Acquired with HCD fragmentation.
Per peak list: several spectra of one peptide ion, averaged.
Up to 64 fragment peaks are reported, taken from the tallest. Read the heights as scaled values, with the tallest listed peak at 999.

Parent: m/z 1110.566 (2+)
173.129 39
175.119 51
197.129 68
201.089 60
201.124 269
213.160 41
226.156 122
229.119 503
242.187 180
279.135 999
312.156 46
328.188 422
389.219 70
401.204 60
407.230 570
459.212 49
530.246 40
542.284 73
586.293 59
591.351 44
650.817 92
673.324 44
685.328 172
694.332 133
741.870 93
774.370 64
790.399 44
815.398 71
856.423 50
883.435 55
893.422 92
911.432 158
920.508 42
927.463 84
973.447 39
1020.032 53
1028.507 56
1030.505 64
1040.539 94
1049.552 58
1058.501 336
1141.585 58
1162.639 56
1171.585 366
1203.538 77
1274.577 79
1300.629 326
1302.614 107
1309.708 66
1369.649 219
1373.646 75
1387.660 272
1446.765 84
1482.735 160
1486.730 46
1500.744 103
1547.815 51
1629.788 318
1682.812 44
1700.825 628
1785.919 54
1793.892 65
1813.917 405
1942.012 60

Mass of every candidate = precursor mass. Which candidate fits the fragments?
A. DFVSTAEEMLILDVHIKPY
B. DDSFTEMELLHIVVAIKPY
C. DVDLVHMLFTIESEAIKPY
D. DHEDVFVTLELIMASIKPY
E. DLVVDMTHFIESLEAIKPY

Answer: E
A count of matched b and y ions gives 6 for A, 9 for B, 14 for C, 6 for D and 30 for E.

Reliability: very high
Peak identities: 201.089 = internal EA, 201.124 = a2, 213.160 = internal LV, 226.156 = internal KP, 229.119 = b2, 242.187 = internal IK, 279.135 = y2, 328.188 = b3, 389.219 = y3-H2O, 401.204 = internal SLEA, 407.230 = y3, 459.212 = internal ESLE, 542.284 = b5, 586.293 = b10 2+, 591.351 = y5, 650.817 = b11 2+, 673.324 = b6, 685.328 = b12-H2O 2+, 694.332 = b12 2+, 741.870 = b13-H2O 2+, 774.370 = b7, 815.398 = b14 2+, 883.435 = a8, 893.422 = b8-H2O, 911.432 = b8, 920.508 = y8, 1020.032 = b18 2+, 1030.505 = a9, 1049.552 = y9, 1058.501 = b9, 1162.639 = y10, 1171.585 = b10, 1300.629 = b11, 1309.708 = y11, 1369.649 = b12-H2O, 1387.660 = b12, 1446.765 = y12, 1482.735 = b13-H2O, 1500.744 = b13, 1547.815 = y13, 1629.788 = b14, 1682.812 = b15-H2O, 1700.825 = b15, 1785.919 = a16, 1793.892 = y15, 1813.917 = b16, 1942.012 = b17